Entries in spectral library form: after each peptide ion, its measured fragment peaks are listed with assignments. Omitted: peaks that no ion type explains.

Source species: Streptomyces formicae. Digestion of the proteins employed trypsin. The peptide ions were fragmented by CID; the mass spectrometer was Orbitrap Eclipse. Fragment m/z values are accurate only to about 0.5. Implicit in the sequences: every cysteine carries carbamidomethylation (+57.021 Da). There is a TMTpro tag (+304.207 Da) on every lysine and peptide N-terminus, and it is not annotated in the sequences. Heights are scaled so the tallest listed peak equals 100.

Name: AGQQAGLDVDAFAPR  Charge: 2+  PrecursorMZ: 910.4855
561.40	96	b3+ or y5+
689.35	15	b4+
775.46	55	y7+
890.40	14	y8+
1045.57	55	b8+
1060.48	12	y10+
1259.67	100	y12+
1444.75	25	y14+
1477.77	16	b12+
1548.81	12	b13+
Match probability: 99%

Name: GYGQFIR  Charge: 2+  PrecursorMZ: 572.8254
175.10	14	y1+
271.16	13	y2-NH3+
288.21	8	y2+
362.24	8	b1+
418.23	9	y3-NH3+
525.35	18	b2+
563.76	54	p-H2O++
582.35	8	b3+
620.27	14	y5+
710.42	64	b4+
829.45	8	a5+
840.46	15	b5-NH3+
857.50	100	b5+
970.50	79	b6+
971.49	8	b6+ 13C
Match probability: 99%

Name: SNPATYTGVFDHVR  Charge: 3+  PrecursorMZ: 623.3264
506.25	78	b2+
511.26	30	b7-H2O++
520.34	31	b7++
539.78	48	b8-H2O++
617.31	24	p-H2O+++
673.30	68	y5+
757.35	28	b5-H2O+
829.43	100	y7+
830.40	26	y7+ 13C
847.41	24	b13++
930.44	49	y8+
Match probability: 99%

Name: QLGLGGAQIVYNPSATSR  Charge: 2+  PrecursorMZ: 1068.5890
433.26	46	b1+
546.35	53	b2+
603.40	40	b3+
618.29	100	y6+
619.24	35	y6+ 13C
716.49	41	b4+
732.35	53	y7+
773.49	43	b5+
895.44	74	y8+
896.40	41	y8+ 13C
901.49	41	b7+
994.51	74	y9+
995.61	36	y9+ 13C
1029.58	51	b8+
1030.61	43	b8+ 13C
1142.75	50	b9+
1241.72	77	b10+
1420.75	77	y14+
1518.87	55	b12+
1590.82	61	y16+
Match probability: 99%